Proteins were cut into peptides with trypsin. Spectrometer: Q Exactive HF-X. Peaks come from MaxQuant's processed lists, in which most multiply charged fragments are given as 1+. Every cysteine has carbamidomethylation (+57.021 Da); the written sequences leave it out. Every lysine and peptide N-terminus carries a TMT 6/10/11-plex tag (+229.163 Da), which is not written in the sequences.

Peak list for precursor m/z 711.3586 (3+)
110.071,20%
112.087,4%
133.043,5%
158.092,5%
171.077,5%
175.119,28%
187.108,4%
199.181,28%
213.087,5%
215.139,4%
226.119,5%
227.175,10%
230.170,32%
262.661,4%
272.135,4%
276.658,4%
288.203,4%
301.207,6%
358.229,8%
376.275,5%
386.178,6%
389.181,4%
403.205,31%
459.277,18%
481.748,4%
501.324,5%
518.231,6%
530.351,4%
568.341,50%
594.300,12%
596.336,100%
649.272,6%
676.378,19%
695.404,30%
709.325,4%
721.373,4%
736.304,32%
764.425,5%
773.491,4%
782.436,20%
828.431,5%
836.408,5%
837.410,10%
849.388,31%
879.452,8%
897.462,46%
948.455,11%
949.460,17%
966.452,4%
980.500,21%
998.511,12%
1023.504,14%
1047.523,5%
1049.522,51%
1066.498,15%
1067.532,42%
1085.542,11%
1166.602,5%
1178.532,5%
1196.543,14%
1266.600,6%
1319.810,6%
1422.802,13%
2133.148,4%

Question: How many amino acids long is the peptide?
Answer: Its length is 17 residues.

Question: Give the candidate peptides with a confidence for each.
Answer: QTHVSDTSVVLSMDNNR, high, 99%

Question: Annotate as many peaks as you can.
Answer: 110.071 is imm. H; 112.087 is imm. R-NH3; 158.092 is y1-NH3; 175.119 is y1; 187.108 is int VS; 230.170 is tag ion; 272.135 is y2-NH3; 358.229 is b1; 386.178 is y3-NH3; 403.205 is y3; 459.277 is b2; 518.231 is y4; 568.341 is a3; 596.336 is b3; 649.272 is y5; 695.404 is b4; 736.304 is y6; 764.425 is b5-H2O; 782.436 is b5; 849.388 is y7; 879.452 is b6-H2O; 897.462 is b6; 948.455 is y8; 980.500 is b7-H2O; 998.511 is b7; 1047.523 is y9; 1067.532 is b8-H2O; 1085.542 is b8; 1166.602 is b9-H2O